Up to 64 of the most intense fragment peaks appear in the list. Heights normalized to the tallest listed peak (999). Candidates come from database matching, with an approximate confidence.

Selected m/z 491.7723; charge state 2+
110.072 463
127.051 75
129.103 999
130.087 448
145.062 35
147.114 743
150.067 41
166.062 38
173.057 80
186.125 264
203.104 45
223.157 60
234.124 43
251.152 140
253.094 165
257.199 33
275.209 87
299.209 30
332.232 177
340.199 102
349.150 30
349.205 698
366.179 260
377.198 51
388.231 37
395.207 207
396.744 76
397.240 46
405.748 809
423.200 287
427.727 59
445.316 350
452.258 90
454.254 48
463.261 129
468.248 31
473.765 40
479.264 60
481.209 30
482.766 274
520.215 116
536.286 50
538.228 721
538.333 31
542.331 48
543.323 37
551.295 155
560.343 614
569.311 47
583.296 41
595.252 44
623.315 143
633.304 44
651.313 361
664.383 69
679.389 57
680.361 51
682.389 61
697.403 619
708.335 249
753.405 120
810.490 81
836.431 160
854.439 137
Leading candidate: GDLHDIGKK (confidence 0.99)
Precursor mass error: +5.8 ppm | Explained intensity: 87% | Bond coverage: 8 of 8 | From protein: Cobalamin (Vitamin B12)-binding domain protein (DEACI_1352, A0A8S0WN45) | Species: Acididesulfobacillus acetoxydans | Order not shown by the fragments: none
Fragment ions: [(110.072, "immonium H"), (129.103, "y1-H2O"), (130.087, "y1-NH3"), (145.062, "a2"), (147.114, "y1"), (173.057, "b2"), (186.125, "int(GK)"), (223.157, "int(LH-CO)"), (251.152, "int(LH)"), (253.094, "int(HD)"), (257.199, "y2-H2O"), (275.209, "y2"), (299.209, "int(IGK)"), (332.232, "y3"), (340.199, "y6-H2O(2+)"), (349.205, "y6(2+)"), (366.179, "int(DLH)"), (395.207, "a4"), (396.744, "y7-H2O(2+)"), (405.748, "y7(2+)"), (423.200, "b4"), (445.316, "y4"), (454.254, "y8-H2O(2+)"), (463.261, "y8(2+)"), (479.264, "int(LHDI)"), (481.209, "int(DLHD)"), (482.766, "p-H2O(2+)"), (520.215, "b5-H2O"), (538.228, "b5"), (542.331, "y5-H2O"), (560.343, "y5"), (623.315, "a6"), (633.304, "b6-H2O"), (651.313, "b6"), (679.389, "y6-H2O"), (697.403, "y6"), (708.335, "b7"), (810.490, "y7"), (836.431, "b8")]

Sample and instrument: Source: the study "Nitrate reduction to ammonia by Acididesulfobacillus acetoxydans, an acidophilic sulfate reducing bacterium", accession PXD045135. Organism(s): Acididesulfobacillus acetoxydans. Experimental condition: strain: DSM 29876; material: cells; medium: anoxic basal medium with glycerol and yeast extract; time: mid-exponential phase; treatment: nitrate as electron acceptor (20 mM nitrate). Protease: trypsin. Recorded with HCD fragmentation (instrument: Orbitrap Exploris 480).